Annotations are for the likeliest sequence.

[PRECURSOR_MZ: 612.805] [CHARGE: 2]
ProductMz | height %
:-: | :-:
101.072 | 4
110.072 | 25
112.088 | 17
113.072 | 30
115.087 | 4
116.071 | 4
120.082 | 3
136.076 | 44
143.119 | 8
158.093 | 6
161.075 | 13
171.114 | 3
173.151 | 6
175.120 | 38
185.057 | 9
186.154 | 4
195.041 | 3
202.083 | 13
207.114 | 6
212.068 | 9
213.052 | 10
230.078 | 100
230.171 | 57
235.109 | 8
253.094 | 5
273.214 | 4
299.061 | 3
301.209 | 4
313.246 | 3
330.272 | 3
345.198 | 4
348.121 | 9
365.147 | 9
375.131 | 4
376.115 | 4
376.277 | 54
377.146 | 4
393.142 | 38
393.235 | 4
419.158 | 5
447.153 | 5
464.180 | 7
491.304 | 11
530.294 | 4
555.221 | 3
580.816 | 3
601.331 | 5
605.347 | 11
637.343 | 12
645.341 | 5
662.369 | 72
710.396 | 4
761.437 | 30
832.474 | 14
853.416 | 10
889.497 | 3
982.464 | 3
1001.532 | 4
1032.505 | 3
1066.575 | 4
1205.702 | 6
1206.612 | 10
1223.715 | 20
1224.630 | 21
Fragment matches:
y1: 376.277
y2: 491.304
y3: 605.347
y4: 662.369
y5: 761.437
y6: 832.474
b2: 230.078
b3: 393.142
b4: 464.180
y4-NH3: 645.341
b2-H2O: 212.068
b2-NH3: 213.052
b3-H2O: 375.131
b3-NH3: 376.115
b4-NH3: 447.153
a2: 202.083
a3: 365.147
internal AV-CO: 143.119
internal AV: 171.114
internal YA-CO: 207.114
internal YA: 235.109
Y immonium: 136.076
cleaved tag: 230.171
Possible sequences:
  DNYAVGNDK[+229.1629] 99%
Chemical formula: C49[13C]4H82N13[15N]O19
Protein: Phosphoribosylaminoimidazole-succinocarboxamide synthase (purC, Q0KE53)

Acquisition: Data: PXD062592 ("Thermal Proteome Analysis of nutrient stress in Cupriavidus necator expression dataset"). Taxon: Cupriavidus necator H16. The sample: strain: H16; material: cells. Protease: trypsin. Analysis was carried out on Q Exactive. The peak lists were processed by MaxQuant, which moves fragments of known charge to their 1+ m/z.